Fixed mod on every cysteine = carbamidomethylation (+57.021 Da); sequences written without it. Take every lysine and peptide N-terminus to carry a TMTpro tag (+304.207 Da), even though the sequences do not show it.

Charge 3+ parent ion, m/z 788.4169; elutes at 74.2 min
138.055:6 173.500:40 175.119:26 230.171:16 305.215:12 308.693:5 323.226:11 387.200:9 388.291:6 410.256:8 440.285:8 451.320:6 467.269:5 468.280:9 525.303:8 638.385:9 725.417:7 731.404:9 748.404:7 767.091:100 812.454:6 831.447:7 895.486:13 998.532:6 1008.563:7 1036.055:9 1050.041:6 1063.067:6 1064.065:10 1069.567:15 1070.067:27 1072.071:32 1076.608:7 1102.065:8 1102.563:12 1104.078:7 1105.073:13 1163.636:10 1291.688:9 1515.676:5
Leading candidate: YGISSM[Oxidation]IQSQEKPDR (confidence 90%)
Precursor mass error: -6.7 ppm
Share of listed intensity explained: 46%
Bond coverage: 11 of 14
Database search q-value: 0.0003
Protein match: Aspartate--tRNA ligase, cytoplasmic (Dars1, Q922B2)
Residues: 29-43
Taxon: Mus musculus
Measured neutral mass: 2362.229 Da
Stretches of unproven order: M6-I7, Q10-E11, P13-D14
What each peak is:
mz,ion
175.119,y1
305.215,tag ion
387.200,y3
410.256,y4²⁺
440.285,a1
468.280,b1
525.303,b2
638.385,b3
725.417,b4
767.091,parent-CH4SO³⁺
812.454,b5
895.486,b6-CH4SO
1076.608,y6
1163.636,y7
1291.688,y8

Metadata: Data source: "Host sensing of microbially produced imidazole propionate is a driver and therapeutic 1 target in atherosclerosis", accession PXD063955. The sample comes from Mus musculus. Digestion of the proteins employed trypsin. Instrument used: Orbitrap Fusion. Fragmentation used: HCD.